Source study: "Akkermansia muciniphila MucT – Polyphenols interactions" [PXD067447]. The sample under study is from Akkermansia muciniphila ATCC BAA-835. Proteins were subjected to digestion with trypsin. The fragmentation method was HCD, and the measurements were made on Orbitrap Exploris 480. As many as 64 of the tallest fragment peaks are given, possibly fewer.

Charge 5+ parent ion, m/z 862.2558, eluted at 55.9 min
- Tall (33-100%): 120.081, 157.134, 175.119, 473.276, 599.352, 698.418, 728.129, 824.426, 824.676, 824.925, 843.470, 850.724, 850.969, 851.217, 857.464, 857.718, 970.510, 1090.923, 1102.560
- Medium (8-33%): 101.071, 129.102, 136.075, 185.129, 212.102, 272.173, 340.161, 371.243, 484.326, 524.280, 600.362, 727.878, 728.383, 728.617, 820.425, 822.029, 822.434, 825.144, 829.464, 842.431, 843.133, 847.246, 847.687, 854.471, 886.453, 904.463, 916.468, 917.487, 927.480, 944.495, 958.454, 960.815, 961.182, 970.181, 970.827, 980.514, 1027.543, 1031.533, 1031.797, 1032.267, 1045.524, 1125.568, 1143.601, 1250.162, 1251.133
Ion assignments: 175.119 -> y1; 272.173 -> y2; 371.243 -> y3; 484.326 -> y4; 599.352 -> y5; 698.418 -> y6; 829.464 -> y7; 944.495 -> y8; 1045.524 -> y9; 1102.560 -> y10; 185.129 -> b2; 524.280 -> b5; 1031.533 -> b28(3+); 1027.543 -> y9-H2O; 157.134 -> a2; 340.161 -> int PNQ; 101.071 -> Imm-Q; 136.075 -> Imm-Y
ID: IAPNQLAIIASGRMTNEELYMVRHLAAQIGTDMVDIVPR - 90%
Modifications: none
Theoretical neutral mass: 4306.2388 Da
Precursor mass error: +0.9 ppm
Explained intensity: 27%
Protein match: Ferredoxin (Amuc_1611, B2ULY7)
Taxon: Akkermansia muciniphila